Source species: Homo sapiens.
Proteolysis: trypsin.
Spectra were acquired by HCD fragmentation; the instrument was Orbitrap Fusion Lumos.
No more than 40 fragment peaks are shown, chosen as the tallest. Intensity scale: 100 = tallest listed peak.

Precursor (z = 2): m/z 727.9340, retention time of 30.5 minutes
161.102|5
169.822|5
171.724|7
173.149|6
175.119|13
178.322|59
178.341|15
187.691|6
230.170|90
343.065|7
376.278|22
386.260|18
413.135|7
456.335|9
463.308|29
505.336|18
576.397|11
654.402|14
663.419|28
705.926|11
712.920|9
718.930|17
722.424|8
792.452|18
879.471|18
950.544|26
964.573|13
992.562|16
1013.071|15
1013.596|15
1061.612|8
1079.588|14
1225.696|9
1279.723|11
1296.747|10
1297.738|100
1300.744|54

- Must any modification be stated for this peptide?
  Yes, namely a TMT 6/10/11-plex tag on K2 and a TMT 6/10/11-plex tag on K9.

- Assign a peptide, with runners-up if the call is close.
  1) FK(+229.16)GTESISK(+229.16)	0.99

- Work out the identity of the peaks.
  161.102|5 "none"
169.822|5 "none"
171.724|7 "none"
173.149|6 "none"
175.119|13 "none"
178.322|59 "none"
178.341|15 "none"
187.691|6 "none"
230.170|90 "cleaved tag"
343.065|7 "none"
376.278|22 "y1"
386.260|18 "none"
413.135|7 "none"
456.335|9 "none"
463.308|29 "y2"
505.336|18 "b2"
576.397|11 "y3"
654.402|14 "y8^2+"
663.419|28 "y4"
705.926|11 "none"
712.920|9 "none"
718.930|17 "precursor-18^2+"
722.424|8 "none"
792.452|18 "b5"
879.471|18 "b6"
950.544|26 "y7"
964.573|13 "a7"
992.562|16 "b7"
1013.071|15 "none"
1013.596|15 "none"
1061.612|8 "none"
1079.588|14 "b8"
1225.696|9 "none"
1279.723|11 "none"
1296.747|10 "none"
1297.738|100 "none"
1300.744|54 "none"

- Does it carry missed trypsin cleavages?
  The enzyme failed to cut after K2, giving a count of 1.